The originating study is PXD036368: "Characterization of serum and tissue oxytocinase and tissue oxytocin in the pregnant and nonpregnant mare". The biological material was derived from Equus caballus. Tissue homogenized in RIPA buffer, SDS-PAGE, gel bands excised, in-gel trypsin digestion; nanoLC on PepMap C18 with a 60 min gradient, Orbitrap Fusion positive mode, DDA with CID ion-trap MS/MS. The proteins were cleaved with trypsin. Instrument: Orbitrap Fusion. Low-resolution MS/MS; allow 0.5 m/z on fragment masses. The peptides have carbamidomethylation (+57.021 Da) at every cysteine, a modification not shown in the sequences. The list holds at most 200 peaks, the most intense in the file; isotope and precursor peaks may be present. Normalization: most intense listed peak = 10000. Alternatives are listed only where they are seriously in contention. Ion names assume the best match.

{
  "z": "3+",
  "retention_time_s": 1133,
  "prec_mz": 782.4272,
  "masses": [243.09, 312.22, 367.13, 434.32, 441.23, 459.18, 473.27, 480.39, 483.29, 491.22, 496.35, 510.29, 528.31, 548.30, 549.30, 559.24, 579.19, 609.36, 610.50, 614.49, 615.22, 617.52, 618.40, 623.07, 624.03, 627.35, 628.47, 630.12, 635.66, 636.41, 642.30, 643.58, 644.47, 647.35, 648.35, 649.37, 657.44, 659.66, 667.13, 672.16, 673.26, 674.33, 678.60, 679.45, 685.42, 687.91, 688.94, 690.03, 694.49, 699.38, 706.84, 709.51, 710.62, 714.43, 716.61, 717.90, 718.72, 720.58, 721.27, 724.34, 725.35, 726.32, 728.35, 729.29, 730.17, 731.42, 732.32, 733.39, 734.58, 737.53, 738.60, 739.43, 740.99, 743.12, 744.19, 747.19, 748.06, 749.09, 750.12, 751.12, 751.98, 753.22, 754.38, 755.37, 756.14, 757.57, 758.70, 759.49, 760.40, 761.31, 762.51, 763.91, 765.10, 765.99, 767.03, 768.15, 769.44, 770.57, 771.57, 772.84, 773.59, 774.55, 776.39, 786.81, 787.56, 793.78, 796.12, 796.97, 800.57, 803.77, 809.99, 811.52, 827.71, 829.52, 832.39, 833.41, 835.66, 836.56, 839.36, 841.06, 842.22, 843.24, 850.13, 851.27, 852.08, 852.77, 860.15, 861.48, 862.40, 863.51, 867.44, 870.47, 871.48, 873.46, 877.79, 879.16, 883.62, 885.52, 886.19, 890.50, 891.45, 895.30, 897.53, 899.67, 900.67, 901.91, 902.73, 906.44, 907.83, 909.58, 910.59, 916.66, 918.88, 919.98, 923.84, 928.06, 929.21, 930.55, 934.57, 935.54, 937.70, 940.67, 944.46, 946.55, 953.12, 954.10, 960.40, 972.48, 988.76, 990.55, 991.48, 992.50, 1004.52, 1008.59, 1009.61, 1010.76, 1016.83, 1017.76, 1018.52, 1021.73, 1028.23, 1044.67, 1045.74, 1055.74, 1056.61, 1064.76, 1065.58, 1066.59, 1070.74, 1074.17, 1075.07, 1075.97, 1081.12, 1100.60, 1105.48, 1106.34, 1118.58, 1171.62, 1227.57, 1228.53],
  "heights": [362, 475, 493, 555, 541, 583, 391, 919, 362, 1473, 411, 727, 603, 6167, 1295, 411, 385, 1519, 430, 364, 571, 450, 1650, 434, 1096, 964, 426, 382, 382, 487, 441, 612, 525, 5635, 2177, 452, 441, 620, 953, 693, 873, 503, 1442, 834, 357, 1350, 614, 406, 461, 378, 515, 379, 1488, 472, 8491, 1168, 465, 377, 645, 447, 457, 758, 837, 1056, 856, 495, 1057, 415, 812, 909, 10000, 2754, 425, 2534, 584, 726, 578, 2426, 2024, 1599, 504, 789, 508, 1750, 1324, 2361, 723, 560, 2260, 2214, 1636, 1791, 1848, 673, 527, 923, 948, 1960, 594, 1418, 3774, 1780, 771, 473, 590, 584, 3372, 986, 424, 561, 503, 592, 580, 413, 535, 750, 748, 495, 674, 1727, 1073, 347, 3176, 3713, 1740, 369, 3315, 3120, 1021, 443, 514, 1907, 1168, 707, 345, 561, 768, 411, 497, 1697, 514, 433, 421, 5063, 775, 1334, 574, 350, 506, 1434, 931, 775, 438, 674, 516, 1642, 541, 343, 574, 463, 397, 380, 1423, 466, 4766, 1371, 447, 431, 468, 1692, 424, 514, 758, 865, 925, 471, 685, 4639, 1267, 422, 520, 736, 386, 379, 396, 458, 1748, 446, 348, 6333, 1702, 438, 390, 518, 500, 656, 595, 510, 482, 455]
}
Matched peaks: 434.32 = y4; 491.22 = y5; 548.30 = y6; 647.35 = y7; 760.40 = y8; 861.48 = y9; 990.55 = y10; 1118.58 = y11; 624.03 = y12++; 687.91 = y13++; 738.60 = y14++; 796.12 = y15++; 860.15 = y16++; 909.58 = y17++; 953.12 = y18++; 1017.76 = y19++; 1074.17 = y20++; 716.61 = y20+++; 312.22 = b3; 441.23 = b4; 528.31 = b5; 627.35 = b6; 755.37 = b7; 870.47 = b8; 678.60 = b12++; 743.12 = b13++; 850.13 = b15++; 899.67 = b16++; 928.06 = b17++; 609.36 = b6-H2O; 841.06 = b15-H2O++; 890.50 = b16-H2O++; 549.30 = y6 13C; 610.50 = b6-H2O 13C; 628.47 = b6 13C; 648.35 = y7 13C; 862.40 = y9 13C; 871.48 = b8 13C; 991.48 = y10 13C
ID: VVIESVQDTKKQETIVGGGTTR, almost certain
Modifications: none
Monoisotopic mass: 2344.2598 Da
Precursor error: -0.0 ppm
Matched intensity: 44%
Bonds covered: 17 of 21
Protein match: Collagen alpha-1(XIV) chain (COL14A1, A0A9L0RD15)
Species: Equus caballus
Observed mass: 2344.260 Da
Order not shown by the fragments: G19-R22